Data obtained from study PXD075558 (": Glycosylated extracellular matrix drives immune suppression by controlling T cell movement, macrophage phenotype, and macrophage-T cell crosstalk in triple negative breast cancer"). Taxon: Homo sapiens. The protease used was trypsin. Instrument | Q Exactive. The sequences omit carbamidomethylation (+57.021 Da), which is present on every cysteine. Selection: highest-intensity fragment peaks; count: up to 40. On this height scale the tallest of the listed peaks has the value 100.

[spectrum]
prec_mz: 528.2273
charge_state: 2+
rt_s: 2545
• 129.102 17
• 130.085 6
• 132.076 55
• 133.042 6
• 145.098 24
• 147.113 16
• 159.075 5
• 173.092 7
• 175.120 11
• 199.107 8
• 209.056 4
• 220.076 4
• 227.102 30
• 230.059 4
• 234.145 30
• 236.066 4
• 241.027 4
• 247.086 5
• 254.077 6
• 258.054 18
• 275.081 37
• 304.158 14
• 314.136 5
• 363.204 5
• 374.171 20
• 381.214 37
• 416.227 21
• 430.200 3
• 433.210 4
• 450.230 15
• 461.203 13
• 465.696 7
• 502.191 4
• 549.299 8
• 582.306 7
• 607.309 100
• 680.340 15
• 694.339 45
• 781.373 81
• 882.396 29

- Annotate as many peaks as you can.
  y1-H2O 129.102
y1-NH3 130.085
imm(C(cam)) 133.042
y1 147.113
internal PE-CO 199.107
internal PE 227.102
y2 234.145
a2 247.086
b2-NH3 258.054
b2 275.081
y5++ 304.158
internal SPE 314.136
y3-H2O 363.204
internal PEF 374.171
y3 381.214
internal SPEF 461.203
y5 607.309
y6 694.339
y7 781.373

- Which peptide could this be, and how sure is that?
  NCSSPEFSK
P(correct): 0.99

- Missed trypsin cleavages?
  Missed sites: 0.

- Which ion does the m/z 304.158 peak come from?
  m/z 304.158 is due to y5++, that is, the last 5 residues (PEFSK), charge 2+.

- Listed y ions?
  y1, y2, y3, y5, y6 and y7.